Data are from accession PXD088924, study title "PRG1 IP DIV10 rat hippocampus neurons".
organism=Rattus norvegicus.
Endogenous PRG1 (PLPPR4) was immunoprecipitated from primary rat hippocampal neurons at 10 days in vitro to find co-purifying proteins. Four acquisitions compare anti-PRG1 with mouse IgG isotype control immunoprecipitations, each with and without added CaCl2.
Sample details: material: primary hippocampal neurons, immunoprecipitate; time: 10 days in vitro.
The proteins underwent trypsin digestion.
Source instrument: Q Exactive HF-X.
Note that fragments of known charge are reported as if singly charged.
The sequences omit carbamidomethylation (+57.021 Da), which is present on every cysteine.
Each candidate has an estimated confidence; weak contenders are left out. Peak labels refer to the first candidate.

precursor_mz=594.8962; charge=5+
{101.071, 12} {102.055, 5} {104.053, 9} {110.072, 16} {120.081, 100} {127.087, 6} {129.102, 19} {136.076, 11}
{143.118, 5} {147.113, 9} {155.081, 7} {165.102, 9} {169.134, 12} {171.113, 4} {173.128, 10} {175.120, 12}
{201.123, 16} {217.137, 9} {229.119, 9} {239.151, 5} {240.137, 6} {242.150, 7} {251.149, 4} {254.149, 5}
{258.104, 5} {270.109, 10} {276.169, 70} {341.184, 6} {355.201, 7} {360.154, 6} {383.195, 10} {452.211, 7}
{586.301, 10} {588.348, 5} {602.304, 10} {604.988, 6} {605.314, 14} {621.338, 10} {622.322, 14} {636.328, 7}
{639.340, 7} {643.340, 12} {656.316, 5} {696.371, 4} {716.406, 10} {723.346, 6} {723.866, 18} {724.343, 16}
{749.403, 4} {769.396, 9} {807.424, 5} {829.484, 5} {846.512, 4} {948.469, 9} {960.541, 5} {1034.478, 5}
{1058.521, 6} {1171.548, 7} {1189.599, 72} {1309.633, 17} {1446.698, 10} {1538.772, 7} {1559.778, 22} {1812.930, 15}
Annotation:
a1: 101.071
immonium E: 102.055
immonium M: 104.053
immonium H: 110.072
immonium F: 120.081
int. GP-CO: 127.087
int. GI-CO: 143.118
int. GP: 155.081
int. GI: 171.113
y1: 175.120
b2-H2O: 239.151
b2-NH3: 240.137
int. IH: 251.149
int. GPV: 254.149
int. PDG: 270.109
y2: 276.169
int. KPD: 341.184
int. PDGI: 383.195
b4-NH3: 452.211
y16+++: 604.988
b6-H2O: 621.338
b6-NH3: 622.322
b6: 639.340
b7-NH3: 769.396
y11: 1309.633
y12: 1446.698
y13: 1559.778
y16: 1812.930
Ranking:
#1 QKPDGIFQEDGPVIHQEMIGGFRDTR, probability 90%
Precursor error: -0.3 ppm; Explained intensity: 52%; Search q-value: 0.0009; Source protein: Complement C3 (C3, Q2UVX4); Protein's organism: Bos taurus; Order taken from the database: Q1-I6, F7-D10, G11-V13, Q16-D24